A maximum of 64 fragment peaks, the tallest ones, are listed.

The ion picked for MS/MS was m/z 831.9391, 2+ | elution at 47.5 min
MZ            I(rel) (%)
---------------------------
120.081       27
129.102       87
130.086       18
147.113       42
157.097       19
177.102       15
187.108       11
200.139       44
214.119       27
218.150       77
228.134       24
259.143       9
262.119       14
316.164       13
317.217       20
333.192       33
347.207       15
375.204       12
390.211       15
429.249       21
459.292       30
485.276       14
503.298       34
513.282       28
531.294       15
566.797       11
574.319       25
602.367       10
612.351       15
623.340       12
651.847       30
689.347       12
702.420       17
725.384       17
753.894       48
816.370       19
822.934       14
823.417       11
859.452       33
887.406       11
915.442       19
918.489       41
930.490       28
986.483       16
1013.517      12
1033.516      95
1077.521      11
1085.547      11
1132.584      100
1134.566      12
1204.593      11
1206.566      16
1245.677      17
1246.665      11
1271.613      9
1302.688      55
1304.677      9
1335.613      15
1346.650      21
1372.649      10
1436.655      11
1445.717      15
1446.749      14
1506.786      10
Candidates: {"GVGFGLVDSEKDAAVAK": "99%"}
Chemical formula: C73H119N19O25
Monoisotopic mass: 1661.8625 Da
Precursor mass error: +0.7 ppm
Matched intensity: 70%
Bonds covered: 13 of 16
Protein: Calsequestrin-1 (Casq1, O09165)
Protein positions: 103-119
Protein's organism: Mus musculus
Order not shown by the fragments: G1-V2, S9-E10
Identified fragments:
120.081 → immonium F
129.102 → a2
130.086 → y1-NH3
147.113 → y1
157.097 → b2
200.139 → y2-H2O
214.119 → b3
218.150 → y2
262.119 → int(GFG)
317.217 → y3
375.204 → int(GFGL)
459.292 → y5
503.298 → a6
513.282 → b6-H2O
531.294 → b6
566.797 → y11²⁺
574.319 → y6
612.351 → b7-H2O
623.340 → y12²⁺
651.847 → y13²⁺
702.420 → y7
725.384 → y14²⁺
753.894 → y15²⁺
822.934 → parent-H2O²⁺
823.417 → parent-NH3²⁺
918.489 → y9
1033.516 → y10
1132.584 → y11
1204.593 → b12
1245.677 → y12
1302.688 → y13
1346.650 → b14
1445.717 → b15
1506.786 → y15
Likely interfering peptide: NLTEEM[Oxidation]AGLDENIAK, charge 2, m/z 832.39; its peaks: b2 228.134, y6 689.347, y8 859.452, y9 930.490, y10 1077.521, y11 1206.566, y12 1335.613, y13 1436.655

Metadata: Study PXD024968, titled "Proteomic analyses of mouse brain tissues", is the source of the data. Sample from Mus musculus. The peptides result from digestion with trypsin. Fragmentation: HCD; instrument: Q Exactive HF.